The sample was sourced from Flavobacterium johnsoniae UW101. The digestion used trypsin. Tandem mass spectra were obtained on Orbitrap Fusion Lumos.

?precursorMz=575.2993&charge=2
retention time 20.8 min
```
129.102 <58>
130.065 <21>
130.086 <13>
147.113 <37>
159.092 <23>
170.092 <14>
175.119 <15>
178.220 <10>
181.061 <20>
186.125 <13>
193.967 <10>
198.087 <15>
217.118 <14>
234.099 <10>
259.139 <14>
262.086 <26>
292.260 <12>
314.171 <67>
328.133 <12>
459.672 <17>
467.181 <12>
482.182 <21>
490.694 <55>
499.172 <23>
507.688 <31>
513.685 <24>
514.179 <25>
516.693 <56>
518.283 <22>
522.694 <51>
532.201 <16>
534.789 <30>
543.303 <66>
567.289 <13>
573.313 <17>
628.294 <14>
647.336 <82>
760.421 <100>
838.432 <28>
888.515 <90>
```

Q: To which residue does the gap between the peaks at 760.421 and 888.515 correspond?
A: The two peaks differ by 128.094; this matches lysine (K), residue mass 128.095.

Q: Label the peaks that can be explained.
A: y1 at 175.119, y5 at 647.336, y6 at 760.421, y7 at 888.515, y8++ at 518.283, b2 at 262.086, y2-NH3 at 259.139, b2-CH4SO at 198.087, prec-CH4SO++ at 543.303

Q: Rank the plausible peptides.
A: NM(ox)KIEEITR, 0.99

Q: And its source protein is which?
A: Exodeoxyribonuclease III Xth (Fjoh_1964, A5FIG5), residues 71 to 79.

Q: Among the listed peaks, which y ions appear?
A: y1, y5, y6, y7 and y8.

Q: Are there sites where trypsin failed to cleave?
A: Missed cleavages: 1; C-terminal to K3.